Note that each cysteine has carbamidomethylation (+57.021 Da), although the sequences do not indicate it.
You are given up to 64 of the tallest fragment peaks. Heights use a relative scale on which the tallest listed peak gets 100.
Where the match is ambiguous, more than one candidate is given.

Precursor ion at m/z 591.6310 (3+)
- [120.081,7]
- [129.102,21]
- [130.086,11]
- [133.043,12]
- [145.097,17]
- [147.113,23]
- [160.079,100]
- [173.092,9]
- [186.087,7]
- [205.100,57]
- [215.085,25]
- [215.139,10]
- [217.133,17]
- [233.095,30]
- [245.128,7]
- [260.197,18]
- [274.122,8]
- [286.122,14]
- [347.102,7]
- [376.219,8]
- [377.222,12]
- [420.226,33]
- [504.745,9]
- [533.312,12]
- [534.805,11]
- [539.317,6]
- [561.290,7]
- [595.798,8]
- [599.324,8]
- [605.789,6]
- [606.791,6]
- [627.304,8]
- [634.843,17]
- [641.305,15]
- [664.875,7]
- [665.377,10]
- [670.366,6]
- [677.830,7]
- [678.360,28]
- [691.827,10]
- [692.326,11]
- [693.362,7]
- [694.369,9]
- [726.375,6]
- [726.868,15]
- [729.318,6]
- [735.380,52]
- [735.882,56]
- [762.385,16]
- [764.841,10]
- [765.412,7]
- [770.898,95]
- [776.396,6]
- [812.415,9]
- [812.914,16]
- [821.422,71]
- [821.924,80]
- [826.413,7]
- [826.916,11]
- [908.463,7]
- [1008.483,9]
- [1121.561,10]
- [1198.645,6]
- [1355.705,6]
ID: MTANSAELREHLCLK
Probability correct: 99%
Other possibilities: none
Molecular formula: C73H125N23O24S2 | Calculated mass: 1771.8709 Da | Mass error: +0.1 ppm | Cleavages seen: 12 of 14 | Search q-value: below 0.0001 | Source protein: Nuclear pore complex protein (LOC113505821, A0A7E5WVA0) | Location: 643-657 | Organism: Trichoplusia ni | Neutral mass: 1771.871 Da
Fragment ions:
147.113 → y1+
260.197 → y2+
420.226 → y3+
533.312 → y4+
670.366 → y5+
534.805 → y8++
599.324 → y9++
634.843 → y10++
1355.705 → y11+
678.360 → y11++
735.380 → y12++
770.898 → y13++
821.422 → y14++
233.095 → b2+
129.102 → y1-H2O+
130.086 → y1-NH3+
726.375 → y12-H2O++
726.868 → y12-NH3++
762.385 → y13-NH3++
812.415 → y14-H2O++
812.914 → y14-NH3++
215.085 → b2-H2O+
286.122 → b3-H2O+
205.100 → a2+
145.097 → TA-CO internal
173.092 → TA internal
186.087 → AN internal
274.122 → LC internal
133.043 → imm. C(cam)
735.882 → y12++ 13C
821.924 → y14++ 13C

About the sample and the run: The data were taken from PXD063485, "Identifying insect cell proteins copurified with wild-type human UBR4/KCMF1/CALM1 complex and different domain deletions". Sample from Trichoplusia ni. Sample conditions: strain: High Five cells; material: purified recombinant human UBR4/KCMF1/CALM1 complex with copurified insect proteins; extract: HisTrap affinity and size-exclusion purification. Digest: trypsin. Fragment spectra were generated by HCD and measured on Orbitrap Exploris 480.